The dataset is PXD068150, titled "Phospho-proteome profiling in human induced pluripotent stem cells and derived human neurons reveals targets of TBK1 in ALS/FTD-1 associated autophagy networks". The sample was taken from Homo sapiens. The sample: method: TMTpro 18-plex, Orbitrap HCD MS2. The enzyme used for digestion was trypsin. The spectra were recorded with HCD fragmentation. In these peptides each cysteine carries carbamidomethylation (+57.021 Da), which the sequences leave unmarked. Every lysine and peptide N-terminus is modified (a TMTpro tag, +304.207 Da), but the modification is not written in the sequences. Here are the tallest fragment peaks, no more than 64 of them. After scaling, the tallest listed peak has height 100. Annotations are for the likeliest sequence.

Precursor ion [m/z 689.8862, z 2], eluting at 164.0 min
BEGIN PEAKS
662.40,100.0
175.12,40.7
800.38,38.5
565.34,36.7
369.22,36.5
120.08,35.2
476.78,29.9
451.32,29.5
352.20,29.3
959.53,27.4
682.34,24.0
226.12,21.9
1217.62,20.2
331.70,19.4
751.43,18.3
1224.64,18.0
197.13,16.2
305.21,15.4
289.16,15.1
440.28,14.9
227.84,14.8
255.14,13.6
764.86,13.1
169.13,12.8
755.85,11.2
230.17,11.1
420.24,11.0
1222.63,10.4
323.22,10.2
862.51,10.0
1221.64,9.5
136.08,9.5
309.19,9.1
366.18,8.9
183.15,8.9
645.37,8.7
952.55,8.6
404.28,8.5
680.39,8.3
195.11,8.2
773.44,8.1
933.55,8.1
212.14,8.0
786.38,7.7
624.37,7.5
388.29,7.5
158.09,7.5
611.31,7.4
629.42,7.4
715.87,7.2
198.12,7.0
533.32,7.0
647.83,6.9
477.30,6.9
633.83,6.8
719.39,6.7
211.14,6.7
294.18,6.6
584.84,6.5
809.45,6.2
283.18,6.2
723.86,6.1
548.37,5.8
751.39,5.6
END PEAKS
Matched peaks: 175.12 y1 +R, 289.16 y2 +N, 959.53 y8, 420.24 b1 +D, 680.39 b3 +FL, 751.43 b4 +A, 158.09 y1-NH3, 611.31 y5-NH3, 120.08 F immonium, 305.21 tag ion
Candidate: DFLAPLENR - 98%
PTMs: only the fixed ones
Calculated mass: 1377.7577 Da
Matched intensity: 19%
Bonds covered: 5 of 8
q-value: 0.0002
Organism: Homo sapiens